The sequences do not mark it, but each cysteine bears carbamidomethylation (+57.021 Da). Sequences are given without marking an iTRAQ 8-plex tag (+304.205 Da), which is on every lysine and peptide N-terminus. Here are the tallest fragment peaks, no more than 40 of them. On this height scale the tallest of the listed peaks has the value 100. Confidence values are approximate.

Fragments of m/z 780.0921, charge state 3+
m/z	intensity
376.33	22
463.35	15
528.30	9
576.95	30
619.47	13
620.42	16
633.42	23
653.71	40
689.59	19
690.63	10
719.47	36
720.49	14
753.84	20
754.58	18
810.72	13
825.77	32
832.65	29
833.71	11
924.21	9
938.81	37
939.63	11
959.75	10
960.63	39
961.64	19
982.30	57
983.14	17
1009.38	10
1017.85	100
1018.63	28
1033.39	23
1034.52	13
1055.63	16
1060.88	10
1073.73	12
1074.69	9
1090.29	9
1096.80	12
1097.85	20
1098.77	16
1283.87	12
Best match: ASPESQEPLIQLVQAFVR and a sodium ion in place of a proton (+21.982 Da), position not fixed by the fragments
Conf.: 90%
Close rivals: none close
From protein: Nucleoporin NUP188 (Nup188, F1LRC6); Location: 1733-1750; Neutral mass: 2337.254 Da
Peak identities:
y17++ 982.30
y8 960.63
y16++ 938.81
y6 719.47
y14++ 825.77
b8++ 576.95
y7 832.65
b16++ 1033.39
b9++ 633.42
b1 376.33
b11++ 753.84
y8 isotope 961.64
y5 620.42
b7 1055.63
b2 463.35
y6 isotope 720.49
b12++ 810.72
y9 1073.73
y11 1283.87
y7 isotope 833.71
b15++ 959.75
y9 isotope 1074.69
b14++ 924.21

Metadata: Organism(s): Rattus rattus. The sample: material: INS-1E insulinoma cells; strain: INS-1E. Peptides were generated by digestion with trypsin. MS2 spectra: CID, acquired on LTQ Orbitrap Velos. Fragment tolerance: 0.5 m/z.